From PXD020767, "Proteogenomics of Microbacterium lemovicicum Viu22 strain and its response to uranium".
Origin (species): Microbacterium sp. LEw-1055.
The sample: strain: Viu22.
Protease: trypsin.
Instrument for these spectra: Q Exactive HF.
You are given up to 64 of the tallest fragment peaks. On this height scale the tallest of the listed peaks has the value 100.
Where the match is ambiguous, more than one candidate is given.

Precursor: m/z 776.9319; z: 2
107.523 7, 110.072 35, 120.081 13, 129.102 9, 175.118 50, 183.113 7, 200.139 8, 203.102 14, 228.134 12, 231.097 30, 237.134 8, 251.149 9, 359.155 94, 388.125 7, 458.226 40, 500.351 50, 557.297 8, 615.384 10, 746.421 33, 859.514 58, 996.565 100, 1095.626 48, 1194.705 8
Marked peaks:
| m/z | ion |
|---|---|
| 175.118 | y1 +R |
| 500.351 | y4 +VLL |
| 615.384 | y5 +D |
| 746.421 | y6 +M |
| 859.514 | y7 +L |
| 996.565 | y8 +H |
| 1095.626 | y9 +V |
| 1194.705 | y10 +V |
| 231.097 | b2 +TE |
| 359.155 | b3 +Q |
| 458.226 | b4 +V |
| 557.297 | b5 +V |
| 203.102 | a2 |
| 200.139 | int QV-CO |
| 228.134 | int QV |
| 237.134 | int VH |
| 251.149 | int HL |
| 110.072 | imm. H |
Peptide matches:
1. TEQVVHLMDVLLR	secure
Chemical formula: C68H117N19O20S | Calculated mass: 1551.8443 Da | Explained intensity: 93% | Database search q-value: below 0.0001 | Precursor neutral mass: 1551.849 Da | Stretches of unproven order: T1-E2, V10-L12